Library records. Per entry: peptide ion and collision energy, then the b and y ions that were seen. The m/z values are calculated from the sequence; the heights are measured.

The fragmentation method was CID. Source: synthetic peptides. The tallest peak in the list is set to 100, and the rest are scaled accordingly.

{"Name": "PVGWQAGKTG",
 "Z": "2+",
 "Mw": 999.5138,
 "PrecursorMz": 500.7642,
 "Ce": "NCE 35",
 "mz": [804.400, 824.441, 463.248, 197.128, 433.241, 412.724, 440.229, 639.325, 568.288, 561.299, 362.203, 696.346, 177.087, 747.378, 903.468, 254.150, 305.182, 452.238],
 "relInt": [100, 45, 33, 25, 22, 17, 17, 17, 16, 15, 12, 12, 11, 9, 9, 8, 4, 4],
 "annotation": ["y8+", "b8+", "b9++", "b2+", "y5+", "b8++", "b4+", "b6+", "b5+", "y6+", "y4+", "b7+", "y2+", "y7+", "y9+", "b3+", "y3+", "y9++"]}

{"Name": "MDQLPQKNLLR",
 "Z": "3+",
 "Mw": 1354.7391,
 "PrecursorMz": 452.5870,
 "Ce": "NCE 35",
 "mz": [612.857, 555.343, 434.772, 491.314, 247.075, 375.133, 515.330, 288.203, 488.217, 201.147, 322.216, 401.287, 534.779, 713.329],
 "relInt": [100, 36, 23, 10, 6, 4, 4, 3, 3, 2, 2, 2, 1, 1],
 "annotation": ["y10++", "y9++", "y7++", "y8++", "b2+", "b3+", "y4+", "y2+", "b4+", "y3++", "y5++", "y3+", "b9++", "b6+"]}

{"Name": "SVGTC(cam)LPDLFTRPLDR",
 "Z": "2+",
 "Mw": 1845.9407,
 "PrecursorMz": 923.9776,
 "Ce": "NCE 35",
 "mz": [1672.836, 509.296, 1017.584, 830.371, 500.283, 1347.673, 880.462, 615.336, 671.878, 904.500, 751.893, 618.292, 802.417, 1229.664, 505.208, 566.809, 722.866, 757.432, 779.408, 836.922, 1090.524, 656.384, 674.340, 715.344, 943.455, 1191.571, 1342.748, 1557.809, 1132.611],
 "relInt": [100, 67, 45, 42, 36, 26, 23, 19, 15, 14, 12, 11, 11, 8, 7, 4, 4, 4, 4, 4, 4, 3, 3, 3, 3, 3, 3, 3, 1],
 "annotation": ["b15+", "y8++", "y8+", "b8+", "y4+", "b12+", "y15++", "y10++", "y11++", "y7+", "y12++", "b6+", "y13++", "y10+", "b5+", "y9++", "b13++", "y6+", "b14++", "b15++", "b10+", "y5+", "b12++", "b7+", "b9+", "b11+", "y11+", "b14+", "y9+"]}

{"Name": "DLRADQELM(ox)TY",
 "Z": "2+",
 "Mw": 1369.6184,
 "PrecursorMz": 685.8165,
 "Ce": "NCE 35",
 "mz": [595.280, 941.469, 1088.504, 828.385, 283.129, 544.756, 430.164, 699.342, 571.283, 543.248, 385.219, 672.291, 986.414, 1189.552, 800.349, 456.257, 471.238, 915.376, 1142.515, 628.303],
 "relInt": [100, 80, 67, 33, 32, 29, 22, 22, 12, 11, 10, 6, 6, 6, 5, 4, 2, 2, 2, 1],
 "annotation": ["b10++", "b8+", "b9+", "b7+", "y2+", "b9++", "y3+", "b6+", "b5+", "y4+", "b3+", "y5+", "y8+", "b10+", "y6+", "b4+", "b8++", "y7+", "y9+", "y10++"]}

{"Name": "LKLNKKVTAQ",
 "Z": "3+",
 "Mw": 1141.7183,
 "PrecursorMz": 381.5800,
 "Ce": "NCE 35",
 "mz": [498.832, 451.277, 147.076, 515.324, 242.186, 355.270, 412.789, 463.313, 363.255, 469.313, 218.114, 418.230, 546.325, 299.208, 319.161, 394.735],
 "relInt": [100, 24, 12, 12, 6, 6, 6, 6, 4, 3, 2, 2, 2, 1, 1, 1],
 "annotation": ["b9++", "y8++", "y1+", "y9++", "b2+", "b3+", "b7++", "b8++", "b6++", "b4+", "y2+", "y4+", "y5+", "b5++", "y3+", "y7++"]}

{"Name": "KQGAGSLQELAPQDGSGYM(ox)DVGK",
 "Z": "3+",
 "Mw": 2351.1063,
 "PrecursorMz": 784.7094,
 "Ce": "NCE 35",
 "mz": [635.274, 1083.579, 1269.542, 670.793, 1074.997, 542.293, 712.362, 955.944, 1012.542, 728.328, 929.403, 1044.430, 654.849, 1340.579, 506.775, 899.458, 1025.463, 565.265, 642.357, 727.335, 740.873, 770.416, 872.382, 894.432, 967.949, 1103.508, 303.203, 418.230, 442.241, 529.273, 1048.484, 1172.489],
 "relInt": [100, 48, 27, 13, 13, 11, 8, 8, 6, 5, 5, 5, 4, 4, 3, 3, 3, 2, 2, 2, 2, 2, 2, 2, 2, 2, 1, 1, 1, 1, 1, 1],
 "annotation": ["y12++", "b11+", "y12+", "y13++", "b21++", "b11++", "b14++", "y18++", "b10+", "y6+", "y9+", "y10+", "b13++", "y13+", "b10++", "b9+", "b20++", "y5+", "b7+", "y14++", "b15++", "b8+", "y8+", "b18++", "b19++", "b22++", "y3+", "y4+", "b5+", "b6+", "y21++", "y11+"]}

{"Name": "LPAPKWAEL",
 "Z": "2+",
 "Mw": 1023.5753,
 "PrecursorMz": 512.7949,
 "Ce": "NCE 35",
 "mz": [456.253, 743.409, 447.248, 814.446, 893.488, 211.144, 282.181, 407.727, 764.445, 911.499, 372.208, 646.356, 693.408, 261.145],
 "relInt": [100, 38, 36, 24, 12, 10, 10, 9, 8, 7, 4, 2, 2, 1],
 "annotation": ["y8++", "y6+", "b8++", "y7+", "b8+", "b2+", "b3+", "y7++", "b7+", "y8+", "y6++", "y5+", "b6+", "y2+"]}

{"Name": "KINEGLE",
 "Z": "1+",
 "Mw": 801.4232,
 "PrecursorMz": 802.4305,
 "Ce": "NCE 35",
 "mz": [655.377, 485.272, 561.251, 542.293, 674.336, 356.229, 447.209, 318.166, 242.186, 261.145],
 "relInt": [100, 25, 15, 10, 8, 5, 5, 3, 1, 1],
 "annotation": ["b6+", "b4+", "y5+", "b5+", "y6+", "b3+", "y4+", "y3+", "b2+", "y2+"]}

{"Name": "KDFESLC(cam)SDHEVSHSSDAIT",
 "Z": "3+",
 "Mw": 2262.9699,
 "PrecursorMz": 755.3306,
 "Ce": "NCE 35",
 "mz": [1016.421, 1072.963, 1068.445, 649.286, 980.903, 836.357, 610.256, 724.312, 674.777, 880.387, 916.437, 1010.931, 1082.446],
 "relInt": [100, 46, 21, 13, 13, 8, 5, 5, 3, 3, 3, 3, 3],
 "annotation": ["b18++", "b19++", "y19++", "y12++", "b17++", "b14++", "b10++", "b12++", "b11++", "b7+", "y9+", "y18++", "b9+"]}